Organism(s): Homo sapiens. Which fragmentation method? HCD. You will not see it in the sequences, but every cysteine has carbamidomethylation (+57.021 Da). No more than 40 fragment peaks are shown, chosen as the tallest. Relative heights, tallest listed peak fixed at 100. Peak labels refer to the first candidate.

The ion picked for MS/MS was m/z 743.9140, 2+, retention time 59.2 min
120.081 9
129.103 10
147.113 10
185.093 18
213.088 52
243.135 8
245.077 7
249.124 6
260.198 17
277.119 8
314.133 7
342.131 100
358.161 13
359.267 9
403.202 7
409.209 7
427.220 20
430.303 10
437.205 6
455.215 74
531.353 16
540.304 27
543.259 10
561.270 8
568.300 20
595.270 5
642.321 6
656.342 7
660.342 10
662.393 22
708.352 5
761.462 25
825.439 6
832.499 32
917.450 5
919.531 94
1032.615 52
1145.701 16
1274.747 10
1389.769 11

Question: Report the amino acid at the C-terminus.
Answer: Lysine (K)

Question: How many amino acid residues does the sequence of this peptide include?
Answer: Peptide length = 14 residues.

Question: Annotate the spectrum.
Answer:
147.113 → y1
260.198 → y2
359.267 → y3
430.303 → y4
531.353 → y5
662.393 → y6
761.462 → y7
832.499 → y8
919.531 → y9
1032.615 → y10
1145.701 → y11
1274.747 → y12
1389.769 → y13
213.088 → b2
342.131 → b3
455.215 → b4
568.300 → b5
825.439 → b8
129.103 → y1-H2O
437.205 → b4-H2O
708.352 → b7-H2O
185.093 → a2
314.133 → a3
427.220 → a4
540.304 → a5
243.135 → int(EL)
245.077 → int(DE)
358.161 → int(DEL)
403.202 → int(AVMT)

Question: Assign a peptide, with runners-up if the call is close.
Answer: PDELLSAVMTAVLK - high